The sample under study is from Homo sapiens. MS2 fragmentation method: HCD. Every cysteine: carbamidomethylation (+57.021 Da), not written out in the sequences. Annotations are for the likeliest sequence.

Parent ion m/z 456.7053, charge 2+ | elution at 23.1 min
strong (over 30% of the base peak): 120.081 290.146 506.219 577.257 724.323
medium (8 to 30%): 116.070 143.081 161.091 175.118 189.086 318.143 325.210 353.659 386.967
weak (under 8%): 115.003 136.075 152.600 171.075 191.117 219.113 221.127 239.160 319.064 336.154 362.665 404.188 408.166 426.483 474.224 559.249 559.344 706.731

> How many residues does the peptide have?
Peptide length = 8 residues.

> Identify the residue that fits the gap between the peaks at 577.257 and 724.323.
With a residue mass of 147.068, phenylalanine (F) matches the gap of 147.066.

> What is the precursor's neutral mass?
With 1.00728 as the proton mass, (m/z − 1.00728) × 2 = 911.396 Da.

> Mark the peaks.
mz,ion
175.12,y1 +R
290.15,y2 +D
506.22,y4 +TD
577.26,y5 +A
724.32,y6 +F
362.67,y6^2+
189.09,b2 +ST
336.15,b3 +F
559.25,y5-H2O
353.66,y6-H2O^2+
404.19,y7-H2O^2+
171.08,b2-H2O
318.14,b3-H2O
161.09,a2
191.12,internal-FA-CO
219.11,internal-FA
120.08,imm F

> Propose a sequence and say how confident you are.
STFATDDR
Est. probability: 99%

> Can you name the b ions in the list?
b2 and b3.

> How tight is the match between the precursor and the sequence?
The calculated value is m/z 456.7065, and the resulting error is -2.7 ppm.

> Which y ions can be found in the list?
y1, y2, y4, y5 and y6.

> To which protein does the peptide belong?
Enoyl-CoA hydratase, mitochondrial (ECHS1, P30084), residues 265 to 272.